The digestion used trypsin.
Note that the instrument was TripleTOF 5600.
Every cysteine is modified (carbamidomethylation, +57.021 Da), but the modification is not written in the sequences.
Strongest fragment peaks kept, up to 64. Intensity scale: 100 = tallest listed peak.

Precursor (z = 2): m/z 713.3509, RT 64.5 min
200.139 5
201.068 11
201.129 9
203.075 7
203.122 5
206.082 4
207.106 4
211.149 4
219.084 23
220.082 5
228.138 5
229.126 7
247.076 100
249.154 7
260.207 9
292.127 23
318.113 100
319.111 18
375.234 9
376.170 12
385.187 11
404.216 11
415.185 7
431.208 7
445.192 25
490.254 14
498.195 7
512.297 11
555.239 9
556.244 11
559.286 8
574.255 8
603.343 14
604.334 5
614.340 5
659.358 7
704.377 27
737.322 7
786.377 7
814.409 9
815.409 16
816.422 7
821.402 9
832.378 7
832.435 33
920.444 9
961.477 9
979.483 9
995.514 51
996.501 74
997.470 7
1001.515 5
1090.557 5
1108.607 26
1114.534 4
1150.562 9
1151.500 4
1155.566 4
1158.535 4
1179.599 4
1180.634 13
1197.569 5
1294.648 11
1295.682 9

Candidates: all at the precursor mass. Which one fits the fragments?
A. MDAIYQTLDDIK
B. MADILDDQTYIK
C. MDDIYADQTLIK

Chosen: A (MDAIYQTLDDIK). Number of matched b and y ions: 9 for A, 4 for B and 2 for C.

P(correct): 99%
Fragment assignments: a2 219.084, b2 247.076, b3 318.113, y4 490.254, y5 603.343, y6 704.377, y7-NH3 815.409, y7 832.435, y8 995.514, y9-H2O 1090.557, y9 1108.607, y11 1294.648